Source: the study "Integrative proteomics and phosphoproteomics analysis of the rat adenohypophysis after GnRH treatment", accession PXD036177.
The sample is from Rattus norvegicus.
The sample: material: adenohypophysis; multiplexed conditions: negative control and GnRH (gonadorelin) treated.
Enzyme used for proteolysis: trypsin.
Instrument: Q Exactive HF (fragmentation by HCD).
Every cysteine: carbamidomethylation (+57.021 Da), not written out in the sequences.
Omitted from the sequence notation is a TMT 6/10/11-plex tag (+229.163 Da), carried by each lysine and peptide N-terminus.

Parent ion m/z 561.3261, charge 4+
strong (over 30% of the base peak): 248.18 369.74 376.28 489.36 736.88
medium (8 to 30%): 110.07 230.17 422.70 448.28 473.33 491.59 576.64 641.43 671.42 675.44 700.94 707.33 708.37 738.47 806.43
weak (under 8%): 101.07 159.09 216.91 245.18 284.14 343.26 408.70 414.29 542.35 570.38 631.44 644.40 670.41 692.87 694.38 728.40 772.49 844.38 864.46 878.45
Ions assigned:
mz,ion
376.28,y1
489.36,y2
245.18,y2^2+
631.44,y4
343.26,b1
414.29,b2
542.35,b3
670.41,b4
692.87,b10^2+
806.43,b12^2+
101.07,Imm-Q
230.17,tag ion
Top hit: LAQQMENRPSVQAALK
Chance of being right: 99%
Monoisotopic mass: 2241.2669 Da
Error: +3.7 ppm
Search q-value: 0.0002